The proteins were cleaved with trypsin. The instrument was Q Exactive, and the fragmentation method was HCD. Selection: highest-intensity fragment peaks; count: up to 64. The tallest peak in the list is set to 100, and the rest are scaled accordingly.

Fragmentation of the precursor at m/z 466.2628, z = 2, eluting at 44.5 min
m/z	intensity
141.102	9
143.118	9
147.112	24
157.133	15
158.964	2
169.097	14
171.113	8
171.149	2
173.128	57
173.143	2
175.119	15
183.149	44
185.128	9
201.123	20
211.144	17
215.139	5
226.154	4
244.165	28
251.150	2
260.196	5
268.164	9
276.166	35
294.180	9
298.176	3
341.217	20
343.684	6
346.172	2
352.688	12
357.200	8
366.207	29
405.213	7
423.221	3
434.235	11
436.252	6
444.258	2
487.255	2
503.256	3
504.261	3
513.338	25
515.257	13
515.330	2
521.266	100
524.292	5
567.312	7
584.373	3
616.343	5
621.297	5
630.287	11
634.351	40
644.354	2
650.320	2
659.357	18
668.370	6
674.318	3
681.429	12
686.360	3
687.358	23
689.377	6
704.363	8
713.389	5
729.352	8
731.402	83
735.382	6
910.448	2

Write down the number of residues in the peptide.
The peptide has 9 residues.

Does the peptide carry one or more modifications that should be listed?
No modifications to list.

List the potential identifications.
TVPLSATSR
Estimated confidence: 0.98
Alternative assignments: none in contention

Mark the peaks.
a2 at 173.128; y1 at 175.119; int. PL-28 at 183.149; b2 at 201.123; int. PL at 211.144; b3 at 298.176; y3-17 at 346.172; y7-18^2 at 357.200; y7^2 at 366.207; y4 at 434.235; y5-18 at 503.256; y5 at 521.266; y6-18 at 616.343; y6 at 634.351; y7-18 at 713.389; y7 at 731.402